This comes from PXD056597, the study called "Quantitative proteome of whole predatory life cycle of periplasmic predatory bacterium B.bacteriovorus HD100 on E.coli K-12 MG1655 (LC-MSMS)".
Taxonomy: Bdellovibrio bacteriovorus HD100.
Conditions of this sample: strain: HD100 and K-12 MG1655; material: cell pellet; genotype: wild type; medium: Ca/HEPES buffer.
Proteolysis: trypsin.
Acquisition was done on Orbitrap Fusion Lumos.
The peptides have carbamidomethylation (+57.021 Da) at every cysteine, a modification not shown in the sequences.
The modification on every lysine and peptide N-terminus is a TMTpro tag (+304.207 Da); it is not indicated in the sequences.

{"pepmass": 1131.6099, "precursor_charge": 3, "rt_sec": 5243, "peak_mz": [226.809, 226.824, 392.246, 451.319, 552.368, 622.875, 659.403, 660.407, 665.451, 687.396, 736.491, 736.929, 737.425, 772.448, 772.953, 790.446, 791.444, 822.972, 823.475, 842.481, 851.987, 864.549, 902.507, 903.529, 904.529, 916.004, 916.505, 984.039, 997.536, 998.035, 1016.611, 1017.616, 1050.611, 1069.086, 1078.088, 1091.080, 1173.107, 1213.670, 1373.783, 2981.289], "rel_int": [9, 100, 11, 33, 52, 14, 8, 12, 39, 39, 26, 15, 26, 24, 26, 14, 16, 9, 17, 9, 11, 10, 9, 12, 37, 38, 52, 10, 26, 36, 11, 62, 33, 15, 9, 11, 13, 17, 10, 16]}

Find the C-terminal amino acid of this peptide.
Lysine, written K.

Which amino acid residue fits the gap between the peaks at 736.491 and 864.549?
They sit 128.058 apart, and that matches glutamine (Q) (residue mass 128.059).

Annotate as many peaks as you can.
451.319 y1 +K; 552.368 y2 +T; 665.451 y3 +L; 736.491 y4 +A; 864.549 y5 +Q; 1050.611 y7 +GE; 1213.670 y8 +Y; 622.875 b8++; 1373.783 b9 +E; 687.396 b9++; 736.929 b10++ +V; 772.448 b11++ +A; 822.972 b12++ +T; 916.004 b14++ +GE; 997.536 b15++ +Y; 842.481 b13-H2O++; 737.425 b10++ M+1; 772.953 b11++ M+1; 823.475 b12++ M+1; 916.505 b14++ M+1; 998.035 b15++ M+1

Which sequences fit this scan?
FRPQLNLAEVATGEYWYGEQALTK, probability 99%